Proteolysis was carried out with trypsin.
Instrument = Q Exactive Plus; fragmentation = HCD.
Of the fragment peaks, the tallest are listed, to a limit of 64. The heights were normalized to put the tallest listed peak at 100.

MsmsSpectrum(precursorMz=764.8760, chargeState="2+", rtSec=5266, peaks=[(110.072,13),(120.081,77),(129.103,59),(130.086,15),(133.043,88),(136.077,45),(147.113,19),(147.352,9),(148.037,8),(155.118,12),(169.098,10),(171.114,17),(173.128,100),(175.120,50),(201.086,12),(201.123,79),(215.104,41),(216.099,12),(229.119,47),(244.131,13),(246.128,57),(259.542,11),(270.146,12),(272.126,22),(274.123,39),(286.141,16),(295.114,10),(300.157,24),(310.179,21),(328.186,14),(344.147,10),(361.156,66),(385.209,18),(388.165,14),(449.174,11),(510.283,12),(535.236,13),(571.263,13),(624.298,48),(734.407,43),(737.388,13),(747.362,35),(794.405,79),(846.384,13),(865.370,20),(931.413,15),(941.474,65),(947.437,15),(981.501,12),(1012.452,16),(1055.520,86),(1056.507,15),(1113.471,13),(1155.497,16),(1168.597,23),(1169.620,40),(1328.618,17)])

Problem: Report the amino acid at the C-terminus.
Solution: K (lysine).

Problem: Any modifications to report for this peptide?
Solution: Yes. Present: carbamidomethylation on C3.

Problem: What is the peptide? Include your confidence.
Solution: SIC[+57.0215]LNFGIAQDYK
P(correct): 99%

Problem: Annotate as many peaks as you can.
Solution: 120.081 immonium F | 129.103 y1-18 | 130.086 y1-17 | 133.043 immonium C(cam) | 136.077 immonium Y | 147.113 y1 | 171.114 int. GI | 173.128 a2 | 201.123 b2 | 246.128 int. IC[+57.0215]-28 | 274.123 int. IC[+57.0215] | 310.179 y2 | 361.156 b3 | 388.165 int. C[+57.0215]LN | 535.236 int. C[+57.0215]LNF | 571.263 b5-17 | 624.298 y5 | 737.388 y6 | 794.405 y7 | 941.474 y8 | 1055.520 y9 | 1168.597 y10 | 1328.618 y11

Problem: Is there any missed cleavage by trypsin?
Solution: The peptide contains none.

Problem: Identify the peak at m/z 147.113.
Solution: That peak, m/z 147.113, is y1: the last residue (K), charge 1+.

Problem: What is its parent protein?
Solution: Glutamine--tRNA ligase (glnS, Q8X9H8), residues 47 to 59.

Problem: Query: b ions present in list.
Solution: b2 and b3.